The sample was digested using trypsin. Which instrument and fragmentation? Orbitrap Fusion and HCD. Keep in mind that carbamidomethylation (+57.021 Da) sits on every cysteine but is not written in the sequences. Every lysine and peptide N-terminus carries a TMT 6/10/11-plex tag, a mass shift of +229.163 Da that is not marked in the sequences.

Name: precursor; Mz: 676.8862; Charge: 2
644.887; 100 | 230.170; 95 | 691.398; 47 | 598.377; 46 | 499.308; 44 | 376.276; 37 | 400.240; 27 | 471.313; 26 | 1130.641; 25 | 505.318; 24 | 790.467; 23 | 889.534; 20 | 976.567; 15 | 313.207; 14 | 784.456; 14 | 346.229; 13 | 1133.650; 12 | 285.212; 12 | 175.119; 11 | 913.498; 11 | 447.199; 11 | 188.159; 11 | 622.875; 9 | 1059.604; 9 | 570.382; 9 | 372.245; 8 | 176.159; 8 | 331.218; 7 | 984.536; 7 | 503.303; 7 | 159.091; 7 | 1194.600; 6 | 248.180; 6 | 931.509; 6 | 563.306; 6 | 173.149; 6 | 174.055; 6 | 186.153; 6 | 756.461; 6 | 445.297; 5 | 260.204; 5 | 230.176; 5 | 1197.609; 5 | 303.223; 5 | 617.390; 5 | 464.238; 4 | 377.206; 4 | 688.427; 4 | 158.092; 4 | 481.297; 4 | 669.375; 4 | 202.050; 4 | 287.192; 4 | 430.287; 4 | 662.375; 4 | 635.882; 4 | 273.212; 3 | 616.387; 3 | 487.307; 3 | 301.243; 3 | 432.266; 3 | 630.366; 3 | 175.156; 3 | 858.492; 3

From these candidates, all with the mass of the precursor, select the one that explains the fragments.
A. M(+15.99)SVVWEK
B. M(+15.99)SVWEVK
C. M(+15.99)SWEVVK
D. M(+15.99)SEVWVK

Choice A, M(+15.99)SVVWEK.

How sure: confident, 99%
Annotation: imm(W) 159.091, intact tag 230.170, y1 376.276, b1 377.206, b2-CH4SO 400.240, b2 464.238, y2-H2O 487.307, b3-CH4SO 499.308, y2 505.318, b3 563.306, b4-CH4SO 598.377, precursor-CH4SO²⁺ 644.887, b4 662.375, y3 691.398, b5-CH4SO 784.456, y4 790.467, y5 889.534, b6-CH4SO 913.498, y6 976.567